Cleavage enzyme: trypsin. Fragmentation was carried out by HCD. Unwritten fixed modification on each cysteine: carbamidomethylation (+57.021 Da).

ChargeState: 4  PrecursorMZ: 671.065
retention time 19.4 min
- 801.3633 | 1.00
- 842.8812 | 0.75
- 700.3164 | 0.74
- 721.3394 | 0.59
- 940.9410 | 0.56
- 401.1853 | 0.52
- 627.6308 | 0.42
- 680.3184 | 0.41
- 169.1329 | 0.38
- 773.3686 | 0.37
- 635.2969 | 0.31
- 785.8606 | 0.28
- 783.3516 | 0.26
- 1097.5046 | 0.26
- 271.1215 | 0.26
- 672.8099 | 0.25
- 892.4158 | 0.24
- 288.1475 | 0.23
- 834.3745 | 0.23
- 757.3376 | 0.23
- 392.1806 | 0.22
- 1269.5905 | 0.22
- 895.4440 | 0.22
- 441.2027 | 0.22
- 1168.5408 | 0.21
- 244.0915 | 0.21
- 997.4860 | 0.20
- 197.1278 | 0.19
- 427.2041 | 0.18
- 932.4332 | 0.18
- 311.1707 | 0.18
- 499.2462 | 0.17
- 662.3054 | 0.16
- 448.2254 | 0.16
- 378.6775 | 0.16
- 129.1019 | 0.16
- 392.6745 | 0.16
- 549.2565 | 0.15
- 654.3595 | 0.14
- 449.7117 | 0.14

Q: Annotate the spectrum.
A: 129.1019 is y1-H2O+, 169.1329 is PV-CO internal, 197.1278 is PV internal, 244.0915 is NE internal, 271.1215 is b2-NH3+, 288.1475 is b2+, 311.1707 is PVN internal, 392.1806 is b7-H2O++, 392.6745 is b7-NH3++, 401.1853 is b7++, 441.2027 is b8-NH3++, 448.2254 is y9++, 449.7117 is b8++, 499.2462 is b4+, 549.2565 is y11++, 627.6308 is y19+++, 635.2969 is y13++, 662.3054 is y7-H2O+, 680.3184 is y7+, 700.3164 is b6+, 721.3394 is y15++, 773.3686 is a7+, 783.3516 is b7-H2O+, 785.8606 is y16++, 801.3633 is b7+, 834.3745 is y17-NH3++, 842.8812 is y17++, 892.4158 is y18++, 895.4440 is y9+, 932.4332 is y19-NH3++, 940.9410 is y19++, 997.4860 is b9+, 1097.5046 is y11+, 1168.5408 is y12+, 1269.5905 is y13+

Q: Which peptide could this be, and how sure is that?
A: MRPNSNTPVNETATASDSKGTSNSSK, 99%

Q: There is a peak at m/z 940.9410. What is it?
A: Assignment for m/z 940.9410: y19++, i.e. the last 19 residues (PVNETATASDSKGTSNSSK), charge 2+.

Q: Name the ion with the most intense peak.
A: The signal at m/z 801.3633 corresponds to b7+, namely the first 7 residues (MRPNSNT), charge 1+.

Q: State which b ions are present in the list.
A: b2, b4, b6, b7, b8 and b9.